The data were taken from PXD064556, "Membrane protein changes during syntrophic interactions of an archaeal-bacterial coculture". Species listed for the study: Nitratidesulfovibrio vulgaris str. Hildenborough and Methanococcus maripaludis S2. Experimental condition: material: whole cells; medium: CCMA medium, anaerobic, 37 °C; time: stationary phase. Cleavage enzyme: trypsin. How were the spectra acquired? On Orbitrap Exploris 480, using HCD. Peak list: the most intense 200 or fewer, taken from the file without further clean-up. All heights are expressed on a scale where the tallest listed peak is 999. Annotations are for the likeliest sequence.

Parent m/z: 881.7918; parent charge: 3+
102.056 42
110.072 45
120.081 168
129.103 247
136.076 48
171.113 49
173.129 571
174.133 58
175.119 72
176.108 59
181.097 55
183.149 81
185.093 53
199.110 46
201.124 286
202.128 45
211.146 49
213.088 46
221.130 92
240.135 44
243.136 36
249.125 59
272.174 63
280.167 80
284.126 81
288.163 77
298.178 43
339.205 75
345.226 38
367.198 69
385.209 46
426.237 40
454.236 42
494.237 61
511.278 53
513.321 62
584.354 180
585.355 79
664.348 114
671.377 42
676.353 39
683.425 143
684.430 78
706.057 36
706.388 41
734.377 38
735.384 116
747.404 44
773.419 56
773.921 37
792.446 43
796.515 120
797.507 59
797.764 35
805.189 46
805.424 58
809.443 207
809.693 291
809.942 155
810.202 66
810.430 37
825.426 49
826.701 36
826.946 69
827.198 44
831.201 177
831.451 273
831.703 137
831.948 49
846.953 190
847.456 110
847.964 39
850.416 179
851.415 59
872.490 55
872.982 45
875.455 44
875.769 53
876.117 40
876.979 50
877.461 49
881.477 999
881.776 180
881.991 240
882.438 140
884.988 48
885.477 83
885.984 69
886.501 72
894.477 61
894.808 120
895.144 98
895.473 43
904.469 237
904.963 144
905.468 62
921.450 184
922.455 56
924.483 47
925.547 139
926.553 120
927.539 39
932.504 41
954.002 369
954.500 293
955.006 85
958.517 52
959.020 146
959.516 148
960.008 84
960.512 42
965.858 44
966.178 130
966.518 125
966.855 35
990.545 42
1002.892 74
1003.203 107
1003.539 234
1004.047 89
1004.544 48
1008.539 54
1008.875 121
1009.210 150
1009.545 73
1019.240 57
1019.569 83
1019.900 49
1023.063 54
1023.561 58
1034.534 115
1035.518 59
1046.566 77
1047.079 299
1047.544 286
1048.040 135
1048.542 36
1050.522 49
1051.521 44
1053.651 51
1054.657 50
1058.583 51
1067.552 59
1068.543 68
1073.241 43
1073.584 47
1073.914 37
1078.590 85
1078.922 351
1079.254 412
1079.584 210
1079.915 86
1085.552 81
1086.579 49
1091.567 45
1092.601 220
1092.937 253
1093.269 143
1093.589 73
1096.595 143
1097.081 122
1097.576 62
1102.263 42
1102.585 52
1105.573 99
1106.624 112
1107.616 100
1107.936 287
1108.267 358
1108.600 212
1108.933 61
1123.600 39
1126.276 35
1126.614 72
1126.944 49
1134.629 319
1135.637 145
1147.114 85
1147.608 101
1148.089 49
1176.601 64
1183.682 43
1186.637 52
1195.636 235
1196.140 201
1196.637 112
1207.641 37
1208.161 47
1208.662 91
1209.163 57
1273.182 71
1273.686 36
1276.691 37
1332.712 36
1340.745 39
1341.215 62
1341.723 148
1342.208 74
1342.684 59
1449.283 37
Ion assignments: 175.119 is y(1) +R, 494.237 is y(4) +TSM, 664.348 is y(6) +GL, 735.384 is y(7) +A, 850.416 is y(8) +D, 921.450 is y(9) +A, 1034.534 is y(10) +L, 1105.573 is y(11) +A, 1176.601 is y(12) +A, 1085.552 is b(11), 240.135 is b(3)-H2O, 1067.552 is b(11)-H2O, 1068.543 is b(11)-NH3, 876.117 is precursor-NH3^3, 851.415 is y(8) 13C, 922.455 is y(9) 13C
First choice: GTVNLNTNASLPDAVAALADAGLTSMR (prob. 90%)
Molecular formula: C110H187N33O40S
Calculated monoisotopic mass: 2642.3334 Da
Share of listed intensity explained: 7%
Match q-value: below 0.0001
From protein: Radical SAM domain protein (DVU_1407, Q72C77)
Residues: 274-300
Organism: Nitratidesulfovibrio vulgaris
Observed mass: 2642.354 Da
Residues whose order the peaks leave open: G1-L11, P12-V15, G22-L23, T24-M26
Apparently also in the isolation window: SLSPLQTIHEGLEAKFGELESAEKELVAQLPR (4+, m/z 880.73): 201.124 is b(2), 272.174 is y(2), 385.209 is b(4), 584.354 is y(5), 683.425 is y(6), 925.547 is y(8), 1053.651 is y(9), 1276.691 is b(12)